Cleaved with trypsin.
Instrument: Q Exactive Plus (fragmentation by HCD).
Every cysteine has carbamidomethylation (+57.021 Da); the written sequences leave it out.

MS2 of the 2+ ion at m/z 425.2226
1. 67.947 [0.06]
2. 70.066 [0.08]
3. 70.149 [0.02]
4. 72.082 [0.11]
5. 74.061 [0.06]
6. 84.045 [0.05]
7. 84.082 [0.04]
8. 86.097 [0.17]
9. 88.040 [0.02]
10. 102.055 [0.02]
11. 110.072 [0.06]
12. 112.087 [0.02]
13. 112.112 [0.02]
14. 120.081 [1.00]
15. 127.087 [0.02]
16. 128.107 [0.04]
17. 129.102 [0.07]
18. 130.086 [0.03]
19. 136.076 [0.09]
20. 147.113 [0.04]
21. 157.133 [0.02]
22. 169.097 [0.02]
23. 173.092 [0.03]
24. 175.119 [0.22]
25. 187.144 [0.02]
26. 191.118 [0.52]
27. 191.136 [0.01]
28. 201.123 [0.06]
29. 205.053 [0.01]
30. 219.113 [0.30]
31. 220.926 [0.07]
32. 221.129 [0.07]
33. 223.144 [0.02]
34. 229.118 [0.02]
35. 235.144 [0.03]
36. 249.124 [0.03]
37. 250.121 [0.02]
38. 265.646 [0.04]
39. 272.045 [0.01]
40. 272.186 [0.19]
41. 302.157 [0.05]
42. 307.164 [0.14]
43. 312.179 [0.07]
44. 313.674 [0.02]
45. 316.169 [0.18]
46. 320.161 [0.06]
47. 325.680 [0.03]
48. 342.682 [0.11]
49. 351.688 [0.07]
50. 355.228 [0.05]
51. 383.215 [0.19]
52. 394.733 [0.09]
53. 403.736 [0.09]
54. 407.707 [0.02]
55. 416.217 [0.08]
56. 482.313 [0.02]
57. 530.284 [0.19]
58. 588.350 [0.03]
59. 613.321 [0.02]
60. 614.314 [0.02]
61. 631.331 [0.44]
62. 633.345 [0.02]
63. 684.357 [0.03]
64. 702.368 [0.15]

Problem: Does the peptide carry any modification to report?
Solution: No modification to report.

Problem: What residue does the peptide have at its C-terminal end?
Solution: Arginine (R)

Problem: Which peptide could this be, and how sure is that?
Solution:
1. FATFAHR [almost certain]

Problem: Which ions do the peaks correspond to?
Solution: immonium T at 74.061 | immonium H at 110.072 | immonium R-NH3 at 112.087 | immonium F at 120.081 | AT internal at 173.092 | y1+ at 175.119 | a2+ at 191.118 | b2+ at 219.113 | TF-CO internal at 221.129 | TF internal at 249.124 | y4++ at 265.646 | y5-H2O++ at 307.164 | y2+ at 312.179 | y5++ at 316.169 | b3+ at 320.161 | y6-H2O++ at 342.682 | y6++ at 351.688 | y3+ at 383.215 | parent-H2O++ at 416.217 | y4+ at 530.284 | y5-H2O+ at 613.321 | y5+ at 631.331 | y6-H2O+ at 684.357 | y6+ at 702.368

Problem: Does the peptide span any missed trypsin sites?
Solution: Zero missed sites.

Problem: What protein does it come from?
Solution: Lec-1 (WBGene00097500, A0A2A6CVY6, Pristionchus pacificus), residues 1687 to 1693; it is shared, with other genes numbering 1.

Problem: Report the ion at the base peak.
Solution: At m/z 120.081: immonium F, corresponding to the immonium ion of phenylalanine.